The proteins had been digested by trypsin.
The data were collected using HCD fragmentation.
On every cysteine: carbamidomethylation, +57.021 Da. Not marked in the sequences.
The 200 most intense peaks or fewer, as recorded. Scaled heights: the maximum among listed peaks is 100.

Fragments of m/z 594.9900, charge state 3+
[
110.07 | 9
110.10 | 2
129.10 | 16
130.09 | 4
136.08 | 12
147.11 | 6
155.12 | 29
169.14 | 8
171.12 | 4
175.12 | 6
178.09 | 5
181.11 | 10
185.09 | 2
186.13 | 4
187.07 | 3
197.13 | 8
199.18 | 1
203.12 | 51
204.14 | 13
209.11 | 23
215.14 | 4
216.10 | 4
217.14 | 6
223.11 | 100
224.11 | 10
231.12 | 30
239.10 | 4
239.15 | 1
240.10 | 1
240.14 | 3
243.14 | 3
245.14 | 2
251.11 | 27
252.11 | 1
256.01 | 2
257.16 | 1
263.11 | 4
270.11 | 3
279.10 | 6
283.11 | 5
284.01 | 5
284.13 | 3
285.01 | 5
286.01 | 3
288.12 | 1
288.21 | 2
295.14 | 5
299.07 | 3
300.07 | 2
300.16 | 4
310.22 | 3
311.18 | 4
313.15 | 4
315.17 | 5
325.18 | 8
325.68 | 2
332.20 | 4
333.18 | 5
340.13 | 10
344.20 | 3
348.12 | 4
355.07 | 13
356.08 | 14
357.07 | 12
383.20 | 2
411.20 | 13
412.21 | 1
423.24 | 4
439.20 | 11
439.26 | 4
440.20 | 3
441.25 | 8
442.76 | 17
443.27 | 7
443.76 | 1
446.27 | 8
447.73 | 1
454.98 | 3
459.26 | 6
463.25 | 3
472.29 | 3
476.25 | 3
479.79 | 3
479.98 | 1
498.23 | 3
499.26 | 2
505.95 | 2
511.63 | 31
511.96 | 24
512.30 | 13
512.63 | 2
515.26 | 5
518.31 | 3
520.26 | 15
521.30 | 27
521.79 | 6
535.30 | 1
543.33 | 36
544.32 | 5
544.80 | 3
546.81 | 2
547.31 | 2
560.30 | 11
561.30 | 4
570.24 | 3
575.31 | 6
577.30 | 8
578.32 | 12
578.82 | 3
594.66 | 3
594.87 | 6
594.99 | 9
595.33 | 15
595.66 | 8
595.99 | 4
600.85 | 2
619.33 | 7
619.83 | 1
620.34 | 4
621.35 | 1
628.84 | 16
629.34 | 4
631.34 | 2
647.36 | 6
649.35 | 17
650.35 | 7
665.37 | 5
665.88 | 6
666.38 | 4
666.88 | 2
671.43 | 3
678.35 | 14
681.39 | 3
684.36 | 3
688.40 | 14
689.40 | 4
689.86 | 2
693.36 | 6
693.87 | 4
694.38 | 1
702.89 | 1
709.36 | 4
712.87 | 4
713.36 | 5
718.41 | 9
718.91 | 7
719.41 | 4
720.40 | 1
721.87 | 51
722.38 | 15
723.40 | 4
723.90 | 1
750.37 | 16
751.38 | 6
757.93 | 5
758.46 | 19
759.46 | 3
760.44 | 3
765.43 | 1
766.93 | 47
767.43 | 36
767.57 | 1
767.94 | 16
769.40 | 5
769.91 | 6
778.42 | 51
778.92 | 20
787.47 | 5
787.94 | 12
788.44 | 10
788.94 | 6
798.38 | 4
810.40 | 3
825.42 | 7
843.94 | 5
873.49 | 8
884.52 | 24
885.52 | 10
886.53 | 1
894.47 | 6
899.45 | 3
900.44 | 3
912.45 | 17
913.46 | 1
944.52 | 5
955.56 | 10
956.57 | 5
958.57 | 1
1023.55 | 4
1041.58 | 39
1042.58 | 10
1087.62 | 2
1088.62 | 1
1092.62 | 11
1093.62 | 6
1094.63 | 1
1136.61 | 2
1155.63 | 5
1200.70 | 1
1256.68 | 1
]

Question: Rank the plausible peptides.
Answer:
1. SYPSQKHAPVLELEGK [secure, 99%]

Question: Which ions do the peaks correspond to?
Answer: 147.11 = y1, 204.14 = y2, 333.18 = y3, 446.27 = y4, 575.31 = y5, 688.40 = y6, 787.47 = y7, 884.52 = y8, 442.76 = y8²⁺, 955.56 = y9, 1092.62 = y10, 546.81 = y10²⁺, 718.41 = y13²⁺, 766.93 = y14²⁺, 511.63 = y14³⁺, 251.11 = b2, 899.45 = b8, 129.10 = y1-H2O, 130.09 = y1-NH3, 186.13 = y2-H2O, 315.17 = y3-H2O, 757.93 = y14-H2O²⁺, 810.40 = b7-H2O, 223.11 = a2, 594.99 = prec³⁺, 295.14 = internal PSQ-H2O, 300.16 = internal LEG, 310.22 = internal PVL, 313.15 = internal PSQ, 439.26 = internal PVLE, 441.25 = internal PSQK, 578.32 = internal PSQKH, 649.35 = internal PSQKHA, 681.39 = internal PVLELE, 110.07 = immonium H, 136.08 = immonium Y, 224.11 = a2 isotope, 252.11 = b2 isotope, 443.27 = y8²⁺ isotope, 443.76 = y8²⁺ 2nd isotope, 511.96 = y14³⁺ isotope, 512.30 = y14³⁺ 2nd isotope, 512.63 = y14³⁺ 3rd isotope, 547.31 = y10²⁺ isotope, 595.33 = prec³⁺ isotope, 595.66 = prec³⁺ 2nd isotope, 595.99 = prec³⁺ 3rd isotope, 650.35 = internal PSQKHA isotope, 689.40 = y6 isotope, 718.91 = y13²⁺ isotope, 767.43 = y14²⁺ isotope, 767.94 = y14²⁺ 2nd isotope, 885.52 = y8 isotope, 886.53 = y8 2nd isotope, 956.57 = y9 isotope, 1093.62 = y10 isotope